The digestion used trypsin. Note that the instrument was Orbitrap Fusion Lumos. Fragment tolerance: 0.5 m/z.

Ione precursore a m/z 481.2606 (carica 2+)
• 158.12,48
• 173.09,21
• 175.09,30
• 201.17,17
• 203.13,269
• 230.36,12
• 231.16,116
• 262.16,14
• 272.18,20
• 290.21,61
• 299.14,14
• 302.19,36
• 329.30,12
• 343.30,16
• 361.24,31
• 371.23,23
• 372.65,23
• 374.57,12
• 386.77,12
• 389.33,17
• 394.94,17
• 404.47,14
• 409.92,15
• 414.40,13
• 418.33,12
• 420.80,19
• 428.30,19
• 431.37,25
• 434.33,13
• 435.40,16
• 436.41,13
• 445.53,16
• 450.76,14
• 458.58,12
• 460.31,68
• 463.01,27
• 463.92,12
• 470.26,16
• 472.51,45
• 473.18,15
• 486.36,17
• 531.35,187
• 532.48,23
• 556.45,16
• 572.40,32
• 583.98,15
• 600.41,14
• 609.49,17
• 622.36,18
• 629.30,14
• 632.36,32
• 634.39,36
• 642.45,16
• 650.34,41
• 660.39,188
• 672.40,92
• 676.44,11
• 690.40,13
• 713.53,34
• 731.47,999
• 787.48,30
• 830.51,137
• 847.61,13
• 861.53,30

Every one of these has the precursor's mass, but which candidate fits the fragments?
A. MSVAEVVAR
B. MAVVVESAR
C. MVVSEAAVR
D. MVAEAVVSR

Choice D, MVAEAVVSR. b and y ions matched in the spectrum: 5 for A, 8 for B, 6 for C and 13 for D.

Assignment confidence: 99%
What each peak is: 731.47 -> y7, 203.13 -> a2, 660.39 -> y6, 531.35 -> y5, 830.51 -> y8, 231.16 -> b2, 672.40 -> a7, 460.31 -> y4, 158.12 -> y1-NH3, 472.51 -> precursor-H2O++, 302.19 -> b3, 713.53 -> y7-H2O, 361.24 -> y3, 787.48 -> b8, 175.09 -> y1, 431.37 -> b4, 532.48 -> y5 13C